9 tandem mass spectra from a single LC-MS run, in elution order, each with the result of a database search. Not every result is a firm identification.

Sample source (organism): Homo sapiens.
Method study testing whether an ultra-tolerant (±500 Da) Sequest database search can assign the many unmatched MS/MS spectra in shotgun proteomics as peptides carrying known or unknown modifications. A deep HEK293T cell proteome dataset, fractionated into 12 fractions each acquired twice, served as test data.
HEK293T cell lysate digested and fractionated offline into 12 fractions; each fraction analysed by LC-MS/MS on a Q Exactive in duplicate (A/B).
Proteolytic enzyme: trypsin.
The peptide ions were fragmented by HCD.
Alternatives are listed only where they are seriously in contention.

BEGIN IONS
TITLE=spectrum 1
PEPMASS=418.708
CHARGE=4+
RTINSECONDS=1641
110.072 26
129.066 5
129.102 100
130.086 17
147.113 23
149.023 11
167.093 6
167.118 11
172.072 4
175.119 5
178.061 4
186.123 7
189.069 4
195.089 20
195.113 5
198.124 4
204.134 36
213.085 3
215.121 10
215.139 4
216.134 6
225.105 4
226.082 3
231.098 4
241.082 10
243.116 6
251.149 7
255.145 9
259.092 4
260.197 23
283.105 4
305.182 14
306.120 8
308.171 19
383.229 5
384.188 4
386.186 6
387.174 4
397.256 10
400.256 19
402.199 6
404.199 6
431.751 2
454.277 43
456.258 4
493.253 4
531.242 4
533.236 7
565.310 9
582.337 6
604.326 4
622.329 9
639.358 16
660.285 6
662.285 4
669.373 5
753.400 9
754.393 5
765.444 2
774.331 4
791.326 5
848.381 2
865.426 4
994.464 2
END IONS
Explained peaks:
| m/z | ion |
|---|---|
| 147.11 | y1 |
| 260.20 | y2 |
| 397.26 | y3 |
| 454.28 | y4 |
| 582.34 | y5 |
| 639.36 | y6 |
| 753.40 | y7 |
| 404.20 | b4 |
| 129.10 | y1-H2O |
| 130.09 | y1-NH3 |
| 565.31 | y5-NH3 |
| 622.33 | y6-NH3 |
| 994.46 | y9-NH3 |
| 243.12 | b2-NH3 |
| 386.19 | b4-H2O |
| 387.17 | b4-NH3 |
| 308.17 | internal GHL |
| 402.20 | internal GSKE |
| 110.07 | Imm-H |
Leading candidate: KMGSKEEENGQGHLK
P(correct): 99%
Modifications: none
Bond coverage: 8 of 14
Precursor neutral mass: 1670.803 Da

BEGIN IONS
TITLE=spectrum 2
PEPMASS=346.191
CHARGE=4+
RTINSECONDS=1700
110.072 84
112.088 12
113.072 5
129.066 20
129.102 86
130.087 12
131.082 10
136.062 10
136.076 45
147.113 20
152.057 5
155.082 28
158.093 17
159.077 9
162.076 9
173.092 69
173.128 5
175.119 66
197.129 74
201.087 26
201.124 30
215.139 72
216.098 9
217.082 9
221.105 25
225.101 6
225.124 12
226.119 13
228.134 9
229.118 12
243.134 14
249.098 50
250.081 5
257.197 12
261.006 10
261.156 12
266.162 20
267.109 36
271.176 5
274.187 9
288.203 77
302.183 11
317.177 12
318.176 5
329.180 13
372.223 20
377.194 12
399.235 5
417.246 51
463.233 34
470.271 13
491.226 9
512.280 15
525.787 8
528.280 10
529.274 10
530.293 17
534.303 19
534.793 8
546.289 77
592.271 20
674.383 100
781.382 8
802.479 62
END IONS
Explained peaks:
| m/z | ion |
|---|---|
| 175.12 | y1 |
| 288.20 | y2 |
| 417.25 | y3 |
| 546.29 | y4 |
| 674.38 | y5 |
| 802.48 | y6 |
| 470.27 | y7++ |
| 534.79 | y8++ |
| 201.09 | b2 |
| 158.09 | y1-NH3 |
| 271.18 | y2-NH3 |
| 399.24 | y3-H2O |
| 528.28 | y4-H2O |
| 329.18 | y5-NH3++ |
| 525.79 | y8-H2O++ |
| 173.09 | a2 |
| 215.14 | internal EI-CO |
| 225.12 | internal EI-H2O |
| 243.13 | internal EI |
| 249.10 | internal EH-H2O |
| 257.20 | internal KK |
| 266.16 | internal HK |
| 267.11 | internal EH |
| 110.07 | Imm-H |
| 112.09 | Imm-R-NH3 |
Leading candidate: AEIEHKKEELR
P(correct): 99%
Modifications: none
Bond coverage: 9 of 10
Precursor neutral mass: 1380.735 Da

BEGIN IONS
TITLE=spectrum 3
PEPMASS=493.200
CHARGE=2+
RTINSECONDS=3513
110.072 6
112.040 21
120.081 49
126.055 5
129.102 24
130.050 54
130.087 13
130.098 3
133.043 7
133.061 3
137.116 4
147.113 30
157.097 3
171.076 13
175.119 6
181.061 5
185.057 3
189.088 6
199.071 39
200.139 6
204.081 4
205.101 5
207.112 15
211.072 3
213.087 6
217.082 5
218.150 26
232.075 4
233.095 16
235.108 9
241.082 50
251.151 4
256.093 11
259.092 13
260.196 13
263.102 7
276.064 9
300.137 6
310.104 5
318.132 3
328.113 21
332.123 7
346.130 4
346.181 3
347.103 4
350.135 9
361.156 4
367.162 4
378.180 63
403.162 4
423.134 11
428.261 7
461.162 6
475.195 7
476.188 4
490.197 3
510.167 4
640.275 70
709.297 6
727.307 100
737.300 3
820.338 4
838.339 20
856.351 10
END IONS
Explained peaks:
| m/z | ion |
|---|---|
| 147.11 | y1 |
| 218.15 | y2 |
| 378.18 | y3 |
| 640.28 | y5 |
| 727.31 | y6 |
| 856.35 | y7 |
| 130.05 | b1 |
| 259.09 | b2 |
| 129.10 | y1-H2O |
| 130.09 | y1-NH3 |
| 200.14 | y2-H2O |
| 361.16 | y3-NH3 |
| 475.20 | y4-H2O |
| 709.30 | y6-H2O |
| 838.34 | y7-H2O |
| 241.08 | b2-H2O |
| 328.11 | b3-H2O |
| 318.13 | a3 |
| 189.09 | internal ES-CO |
| 199.07 | internal ES-H2O |
| 204.08 | internal C[+57.0215]A-CO |
| 207.11 | internal SF-CO |
| 217.08 | internal ES |
| 232.08 | internal C[+57.0215]A |
| 235.11 | internal SF |
| 263.10 | internal FD |
| 276.06 | internal DC[+57.0215] |
| 332.12 | internal SFD-H2O |
| 347.10 | internal DC[+57.0215]A |
| 350.14 | internal SFD |
| 423.13 | internal FDC[+57.0215] |
| 510.17 | internal SFDC[+57.0215] |
| 120.08 | Imm-F |
| 133.04 | Imm-C(cam) |
Leading candidate: [+42.0106]-SESFDC[+57.0215]AK
P(correct): 99%
Modifications: acetylation on the N-terminus and carbamidomethylation on C6
Bond coverage: 6 of 7
Precursor neutral mass: 984.385 Da

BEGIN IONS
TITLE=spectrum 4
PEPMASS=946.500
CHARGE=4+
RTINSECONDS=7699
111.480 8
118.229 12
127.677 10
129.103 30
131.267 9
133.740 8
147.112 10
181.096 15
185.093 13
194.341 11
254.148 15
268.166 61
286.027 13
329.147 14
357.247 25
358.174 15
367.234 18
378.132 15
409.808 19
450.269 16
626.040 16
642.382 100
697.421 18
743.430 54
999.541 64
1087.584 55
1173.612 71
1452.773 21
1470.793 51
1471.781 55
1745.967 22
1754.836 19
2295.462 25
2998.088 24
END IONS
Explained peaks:
| m/z | ion |
|---|---|
| 147.11 | y1 |
| 357.25 | y3 |
| 642.38 | y6 |
| 743.43 | y7 |
| 999.54 | y10 |
| 1173.61 | y12 |
| 1470.79 | y15 |
| 697.42 | b7 |
| 129.10 | y1-H2O |
| 1452.77 | y15-H2O |
| 185.09 | internal SP |
| 268.17 | internal APV |
| 358.17 | internal GQAT |
| 367.23 | internal PVAV |
Leading candidate: TKPLASVTNANTSSTQAAPVAVTTPTVSSGQATPTSPIK isolated at M+1
P(correct): 50%
Precursor neutral mass: 3781.971 Da (M+1 peak)

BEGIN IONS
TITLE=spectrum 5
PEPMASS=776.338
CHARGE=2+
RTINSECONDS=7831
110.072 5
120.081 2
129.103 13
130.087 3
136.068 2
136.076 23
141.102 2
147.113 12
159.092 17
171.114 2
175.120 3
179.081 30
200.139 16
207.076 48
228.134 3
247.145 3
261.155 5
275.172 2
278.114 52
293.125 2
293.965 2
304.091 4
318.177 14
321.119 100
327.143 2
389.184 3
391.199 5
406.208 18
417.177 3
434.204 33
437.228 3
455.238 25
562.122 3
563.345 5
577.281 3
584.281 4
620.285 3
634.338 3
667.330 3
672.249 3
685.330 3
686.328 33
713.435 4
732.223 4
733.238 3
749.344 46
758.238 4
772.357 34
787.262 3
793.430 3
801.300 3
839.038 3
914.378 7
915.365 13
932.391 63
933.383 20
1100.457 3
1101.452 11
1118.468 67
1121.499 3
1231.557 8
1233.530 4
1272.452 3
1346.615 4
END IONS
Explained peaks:
| m/z | ion |
|---|---|
| 147.11 | y1 |
| 261.16 | y2 |
| 318.18 | y3 |
| 455.24 | y4 |
| 584.28 | y5 |
| 685.33 | y6 |
| 772.36 | y7 |
| 932.39 | y8 |
| 1118.47 | y9 |
| 1231.56 | y10 |
| 207.08 | b1 |
| 321.12 | b2 |
| 434.20 | b3 |
| 620.29 | b4 |
| 129.10 | y1-H2O |
| 130.09 | y1-NH3 |
| 437.23 | y4-H2O |
| 914.38 | y8-H2O |
| 915.37 | y8-NH3 |
| 1100.46 | y9-H2O |
| 1101.45 | y9-NH3 |
| 304.09 | b2-NH3 |
| 417.18 | b3-NH3 |
| 179.08 | a1 |
| 293.13 | a2 |
| 406.21 | a3 |
| 200.14 | internal NI-CO |
| 228.13 | internal NI |
| 110.07 | Imm-H |
| 136.08 | Imm-Y |
| 159.09 | Imm-W |
Leading candidate: [+43.0058]-YNIWC[+57.0215]STEHGNK
P(correct): 99%
Modifications: carbamylation on the N-terminus and carbamidomethylation on C5
Bond coverage: 11 of 11
Precursor neutral mass: 1550.661 Da

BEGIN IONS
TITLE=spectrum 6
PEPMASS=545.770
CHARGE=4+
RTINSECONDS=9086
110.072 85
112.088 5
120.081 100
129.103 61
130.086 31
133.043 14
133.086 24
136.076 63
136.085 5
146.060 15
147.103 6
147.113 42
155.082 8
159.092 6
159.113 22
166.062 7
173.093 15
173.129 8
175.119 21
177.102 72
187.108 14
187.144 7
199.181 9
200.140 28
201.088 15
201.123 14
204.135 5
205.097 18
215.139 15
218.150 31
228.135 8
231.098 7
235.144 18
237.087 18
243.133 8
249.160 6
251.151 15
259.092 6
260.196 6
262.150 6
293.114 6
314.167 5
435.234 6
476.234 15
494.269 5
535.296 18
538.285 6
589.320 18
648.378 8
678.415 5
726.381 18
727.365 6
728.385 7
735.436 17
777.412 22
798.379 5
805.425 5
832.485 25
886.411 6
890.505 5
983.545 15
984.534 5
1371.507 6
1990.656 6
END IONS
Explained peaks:
| m/z | ion |
|---|---|
| 147.11 | y1 |
| 218.15 | y2 |
| 476.23 | y4 |
| 589.32 | y5 |
| 726.38 | y6 |
| 886.41 | y7 |
| 129.10 | y1-H2O |
| 130.09 | y1-NH3 |
| 200.14 | y2-H2O |
| 201.12 | y2-NH3 |
| 538.29 | b4-NH3 |
| 110.07 | Imm-H |
| 112.09 | Imm-R-NH3 |
| 133.04 | Imm-C(cam) |
| 136.08 | Imm-Y |
Leading candidate: RRQNVAYEYLC[+57.0215]HLEEAK isolated at M+1
P(correct): 35%
Competing matches: RRQN[+0.9840]VAYEYLC[+57.0215]HLEEAK [30%]; RRQ[+0.9840]NVAYEYLC[+57.0215]HLEEAK [20%]
Precursor neutral mass: 2179.051 Da (M+1 peak)

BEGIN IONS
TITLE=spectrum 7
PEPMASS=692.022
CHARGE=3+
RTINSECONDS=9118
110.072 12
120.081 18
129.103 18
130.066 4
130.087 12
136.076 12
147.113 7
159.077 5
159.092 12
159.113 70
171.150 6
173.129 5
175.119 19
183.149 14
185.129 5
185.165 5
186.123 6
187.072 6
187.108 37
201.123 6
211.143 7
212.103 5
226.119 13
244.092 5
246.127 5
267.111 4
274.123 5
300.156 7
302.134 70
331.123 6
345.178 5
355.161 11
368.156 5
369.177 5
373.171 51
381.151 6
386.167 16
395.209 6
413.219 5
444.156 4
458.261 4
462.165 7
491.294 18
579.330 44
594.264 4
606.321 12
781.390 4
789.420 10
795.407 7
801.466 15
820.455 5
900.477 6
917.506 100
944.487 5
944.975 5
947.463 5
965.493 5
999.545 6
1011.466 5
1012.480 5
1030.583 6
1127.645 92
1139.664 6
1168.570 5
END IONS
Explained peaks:
| m/z | ion |
|---|---|
| 147.11 | y1 |
| 491.29 | y4 |
| 606.32 | y5 |
| 820.46 | y7 |
| 917.51 | y8 |
| 1030.58 | y9 |
| 1127.65 | y10 |
| 944.49 | y18++ |
| 187.11 | b2 |
| 302.13 | b3 |
| 373.17 | b4 |
| 129.10 | y1-H2O |
| 130.09 | y1-NH3 |
| 900.48 | y8-NH3 |
| 355.16 | b4-H2O |
| 159.11 | a2 |
| 345.18 | a4 |
| 159.08 | internal DA-CO |
| 183.15 | internal PI-CO |
| 185.13 | internal AI |
| 187.07 | internal DA |
| 211.14 | internal PI |
| 244.09 | internal GGE |
| 300.16 | internal DAI |
| 331.12 | internal GGES |
Leading candidate: SVDAIGGESMPIPTIDTSRK
P(correct): 99%
Modifications: none
Bond coverage: 10 of 19
Precursor neutral mass: 2073.044 Da

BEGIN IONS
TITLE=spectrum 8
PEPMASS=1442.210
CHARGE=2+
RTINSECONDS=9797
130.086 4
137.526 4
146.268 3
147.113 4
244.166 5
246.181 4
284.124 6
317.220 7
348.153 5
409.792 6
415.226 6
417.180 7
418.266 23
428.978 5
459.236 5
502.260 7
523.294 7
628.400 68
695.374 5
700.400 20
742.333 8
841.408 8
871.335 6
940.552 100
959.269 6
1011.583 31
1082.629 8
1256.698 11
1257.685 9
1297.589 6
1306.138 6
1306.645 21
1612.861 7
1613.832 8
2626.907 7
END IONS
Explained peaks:
| m/z | ion |
|---|---|
| 147.11 | y1 |
| 246.18 | y2 |
| 317.22 | y3 |
| 418.27 | y4 |
| 628.40 | y6 |
| 940.55 | y9 |
| 1011.58 | y10 |
| 1082.63 | y11 |
| 1256.70 | y13 |
| 1612.86 | y17 |
| 1306.14 | y26++ |
| 130.09 | y1-NH3 |
| 244.17 | a3 |
| 1306.65 | y26++ isotope |
Leading candidate: SALPYSSFSSDQGLGESSAAPSQPITAVK isolated at M+1
P(correct): 90%
Modifications: none
Bond coverage: 11 of 28
Precursor neutral mass: 2882.405 Da (M+1 peak)

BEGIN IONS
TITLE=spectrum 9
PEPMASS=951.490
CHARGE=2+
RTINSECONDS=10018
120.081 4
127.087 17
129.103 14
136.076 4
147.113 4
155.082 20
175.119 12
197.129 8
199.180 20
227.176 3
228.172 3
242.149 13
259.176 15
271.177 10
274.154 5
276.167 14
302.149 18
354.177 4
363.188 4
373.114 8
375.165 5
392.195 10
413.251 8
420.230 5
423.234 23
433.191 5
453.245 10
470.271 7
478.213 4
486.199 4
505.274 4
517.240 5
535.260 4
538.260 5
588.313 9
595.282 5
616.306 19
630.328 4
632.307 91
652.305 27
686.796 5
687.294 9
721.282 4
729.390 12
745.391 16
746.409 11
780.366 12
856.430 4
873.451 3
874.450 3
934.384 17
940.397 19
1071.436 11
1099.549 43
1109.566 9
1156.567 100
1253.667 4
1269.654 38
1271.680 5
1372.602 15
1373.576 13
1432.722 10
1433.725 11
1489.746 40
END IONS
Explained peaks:
| m/z | ion |
|---|---|
| 147.11 | y1 |
| 420.23 | y3 |
| 535.26 | y4 |
| 632.31 | y5 |
| 745.39 | y6 |
| 873.45 | y7 |
| 1099.55 | y9 |
| 1156.57 | y10 |
| 1269.65 | y11 |
| 1432.72 | y12 |
| 1489.75 | y13 |
| 242.15 | b3 |
| 413.25 | b4 |
| 470.27 | b5 |
| 746.41 | b7 |
| 129.10 | y1-H2O |
| 517.24 | y4-H2O |
| 856.43 | y7-NH3 |
| 453.25 | b5-NH3 |
| 616.31 | b6-NH3 |
| 729.39 | b7-NH3 |
| 1253.67 | b12-NH3 |
| 127.09 | internal GP-CO |
| 155.08 | internal GP |
| 271.18 | internal VK[+43.0058] |
| 392.20 | internal K[+43.0058]GY |
| 486.20 | internal LPDC[+57.0215] |
| 505.27 | internal K[+43.0058]GYL |
| 136.08 | Imm-Y |
| 874.45 | y7 isotope |
| 1433.73 | y12 isotope |
Leading candidate: AAVK[+43.0058]GYLGPEQLPDC[+57.0215]LK
P(correct): 95%
Modifications: carbamylation on K4 and carbamidomethylation on C15
Bond coverage: 12 of 16
Precursor neutral mass: 1900.965 Da